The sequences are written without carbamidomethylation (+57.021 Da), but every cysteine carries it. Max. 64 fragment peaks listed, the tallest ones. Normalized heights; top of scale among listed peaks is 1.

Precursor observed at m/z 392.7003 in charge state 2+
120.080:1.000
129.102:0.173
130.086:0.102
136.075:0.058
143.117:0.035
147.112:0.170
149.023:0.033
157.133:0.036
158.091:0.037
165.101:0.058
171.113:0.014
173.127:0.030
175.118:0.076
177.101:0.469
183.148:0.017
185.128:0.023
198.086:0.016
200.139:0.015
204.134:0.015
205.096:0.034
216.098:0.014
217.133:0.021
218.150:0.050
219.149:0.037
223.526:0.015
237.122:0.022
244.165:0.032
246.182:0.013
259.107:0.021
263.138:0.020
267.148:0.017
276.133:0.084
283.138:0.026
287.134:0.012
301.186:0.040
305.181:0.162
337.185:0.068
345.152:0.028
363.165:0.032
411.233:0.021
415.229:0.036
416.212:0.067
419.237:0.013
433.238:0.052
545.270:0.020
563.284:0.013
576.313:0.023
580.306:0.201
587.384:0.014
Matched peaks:
m/z 120.080: imm. F
m/z 177.101: a2
m/z 580.306: y5
m/z 129.102: y1-H2O
m/z 147.112: y1
m/z 305.181: y3
m/z 130.086: y1-NH3
m/z 276.133: int FQ
m/z 416.212: y4-NH3
m/z 433.238: y4
m/z 218.150: y2
m/z 415.229: y4-H2O
m/z 205.096: b2
m/z 363.165: int FQS
m/z 345.152: int FQS-H2O
m/z 198.086: int QS-H2O
m/z 200.139: y2-H2O
m/z 216.098: int QS
m/z 563.284: y5-NH3
m/z 287.134: int QSA
Likeliest peptide: GFFQSAK
ID confidence: 0.98
Alternatives: none close
PTMs: none
Elemental formula: C37H53N9O10
Calculated monoisotopic mass: 783.3915 Da
Error: -7.0 ppm
Intensity explained: 76%
Bonds covered: 5 of 6
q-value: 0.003
Observed mass: 783.386 Da

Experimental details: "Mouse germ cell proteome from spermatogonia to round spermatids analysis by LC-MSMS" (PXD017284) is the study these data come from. The specimen is from Mus musculus. Digestion was done with trypsin. Peptides were fragmented with HCD and the spectra were recorded on Q Exactive HF.